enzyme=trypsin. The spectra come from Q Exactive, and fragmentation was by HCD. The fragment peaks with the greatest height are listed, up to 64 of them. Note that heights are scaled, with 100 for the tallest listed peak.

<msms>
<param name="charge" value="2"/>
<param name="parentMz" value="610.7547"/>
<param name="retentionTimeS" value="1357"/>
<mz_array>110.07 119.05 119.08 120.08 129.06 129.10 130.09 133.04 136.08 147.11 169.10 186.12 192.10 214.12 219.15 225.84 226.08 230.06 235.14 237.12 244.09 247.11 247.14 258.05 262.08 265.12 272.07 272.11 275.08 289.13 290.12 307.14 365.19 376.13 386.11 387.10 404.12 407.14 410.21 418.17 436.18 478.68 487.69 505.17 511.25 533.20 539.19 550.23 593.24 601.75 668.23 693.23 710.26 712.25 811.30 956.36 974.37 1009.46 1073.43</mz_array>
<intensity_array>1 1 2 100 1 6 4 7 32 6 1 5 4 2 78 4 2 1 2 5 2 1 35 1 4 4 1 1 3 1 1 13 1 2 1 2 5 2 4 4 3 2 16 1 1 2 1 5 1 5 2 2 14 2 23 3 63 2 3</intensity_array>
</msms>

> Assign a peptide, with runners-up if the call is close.
* FVYTC[Carbamidomethyl]NEC[Carbamidomethyl]K (very strong, 99%)

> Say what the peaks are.
y1 +K (147.11); y2 +C[Carbamidomethyl] (307.14); y3 +E (436.18); y4 +N (550.23); y5 +C[Carbamidomethyl] (710.26); y6 +T (811.30); y7 +Y (974.37); y7²⁺ (487.69); y8 +V (1073.43); b2 +FV (247.14); b3 +Y (410.21); b4 +T (511.25); y1-H2O (129.10); y1-NH3 (130.09); y2-H2O (289.13); y2-NH3 (290.12); y3-H2O (418.17); y4-NH3 (533.20); y5-NH3 (693.23); y7-H2O (956.36); y7-H2O²⁺ (478.68); a2 (219.15); p-H2O²⁺ (601.75); NE-H2O internal (226.08); YT-CO internal (237.12); NE internal (244.09); TC[Carbamidomethyl] internal (262.08); YT internal (265.12); C[Carbamidomethyl]N internal (275.08); TC[Carbamidomethyl]N internal (376.13); C[Carbamidomethyl]NE-H2O internal (386.11); C[Carbamidomethyl]NE internal (404.12); TC[Carbamidomethyl]NE internal (505.17); YTC[Carbamidomethyl]N internal (539.19); imm F (120.08); imm C(cam) (133.04); imm Y (136.08)

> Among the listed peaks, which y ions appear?
y1, y2, y3, y4, y5, y6, y7 and y8.